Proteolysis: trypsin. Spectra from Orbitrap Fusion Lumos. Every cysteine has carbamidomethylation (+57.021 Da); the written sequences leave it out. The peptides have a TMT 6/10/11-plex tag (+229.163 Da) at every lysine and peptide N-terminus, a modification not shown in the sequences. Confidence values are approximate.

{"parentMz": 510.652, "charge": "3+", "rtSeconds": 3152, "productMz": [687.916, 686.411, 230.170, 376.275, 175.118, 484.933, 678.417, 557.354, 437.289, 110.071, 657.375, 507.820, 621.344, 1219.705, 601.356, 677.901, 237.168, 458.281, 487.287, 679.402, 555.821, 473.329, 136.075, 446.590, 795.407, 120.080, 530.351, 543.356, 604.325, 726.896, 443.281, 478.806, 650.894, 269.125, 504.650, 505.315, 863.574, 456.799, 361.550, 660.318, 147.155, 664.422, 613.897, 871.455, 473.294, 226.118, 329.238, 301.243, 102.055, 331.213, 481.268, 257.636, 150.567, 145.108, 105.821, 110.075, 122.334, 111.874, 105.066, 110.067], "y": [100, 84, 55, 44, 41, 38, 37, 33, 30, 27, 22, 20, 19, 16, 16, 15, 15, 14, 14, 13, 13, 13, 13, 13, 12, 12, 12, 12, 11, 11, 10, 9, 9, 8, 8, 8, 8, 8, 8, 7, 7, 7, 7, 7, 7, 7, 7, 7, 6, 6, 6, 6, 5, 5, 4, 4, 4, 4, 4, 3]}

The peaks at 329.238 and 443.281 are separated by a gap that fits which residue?
Here the gap is 114.043, a match for asparagine (N) with its residue mass of 114.043.

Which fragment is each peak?
mz,ion
175.118,y1
437.289,y5++
601.356,y8++
329.238,b1
443.281,b2
657.375,b4
507.820,b5++
557.354,b6++
613.897,b7++
678.417,b8++
301.243,a1
504.650,precursor-H2O+++
102.055,Imm-E
230.170,cleaved tag

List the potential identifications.
VNVDKVLER
Posterior probability: 99%

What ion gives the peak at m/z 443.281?
That peak, m/z 443.281, is b2: the first 2 residues (VN), charge 1+.